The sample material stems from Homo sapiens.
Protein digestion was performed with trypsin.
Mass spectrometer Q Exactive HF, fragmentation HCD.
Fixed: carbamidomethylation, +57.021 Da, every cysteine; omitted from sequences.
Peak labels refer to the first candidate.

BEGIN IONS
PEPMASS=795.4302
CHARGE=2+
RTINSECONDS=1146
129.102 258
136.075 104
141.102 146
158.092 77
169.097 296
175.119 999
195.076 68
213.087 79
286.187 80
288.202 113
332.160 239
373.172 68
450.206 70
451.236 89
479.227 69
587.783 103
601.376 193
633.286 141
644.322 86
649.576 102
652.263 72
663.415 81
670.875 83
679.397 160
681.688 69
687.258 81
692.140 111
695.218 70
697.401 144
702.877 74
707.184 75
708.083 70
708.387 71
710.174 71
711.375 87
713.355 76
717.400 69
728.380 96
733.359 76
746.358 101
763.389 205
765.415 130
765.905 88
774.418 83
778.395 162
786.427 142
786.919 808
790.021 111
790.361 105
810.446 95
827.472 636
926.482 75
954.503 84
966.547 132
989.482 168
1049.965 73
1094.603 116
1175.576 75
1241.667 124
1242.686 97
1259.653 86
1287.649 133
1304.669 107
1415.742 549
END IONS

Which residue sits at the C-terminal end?
R, arginine.

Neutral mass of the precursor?
Multiplying (m/z − 1.00728) by 2 gives a neutral mass of 1588.846 Da.

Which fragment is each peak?
| m/z | ion |
|---|---|
| 175.119 | y1 +R |
| 601.376 | y5 |
| 827.472 | y7 +PE |
| 169.097 | b2 +PA |
| 332.160 | b3 +Y |
| 479.227 | b4 +F |
| 763.389 | b6 +QR |
| 989.482 | b8 +PE |
| 587.783 | b10^2 +NA |
| 1287.649 | b11 +L |
| 644.322 | b11^2 |
| 1415.742 | b12 +K |
| 158.092 | y1-17 |
| 286.187 | y2-17 |
| 810.446 | y7-17 |
| 966.547 | y8-17 |
| 1094.603 | y9-17 |
| 1241.667 | y10-17 |
| 702.877 | y11-17^2 |
| 746.358 | b6-17 |
| 141.102 | a2 |
| 451.236 | a4 |
| 1259.653 | a11 |
| 786.427 | p-18^2 |
| 786.919 | p-17^2 |
| 136.075 | Y immonium |

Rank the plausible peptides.
1) PAYFQRPENALKR (99%)

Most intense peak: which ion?
The ion y1 accounts for m/z 175.119: the last residue (R), charge 1+.

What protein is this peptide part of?
Eukaryotic translation initiation factor 3 subunit A (EIF3A, Q14152), residues 2 to 14.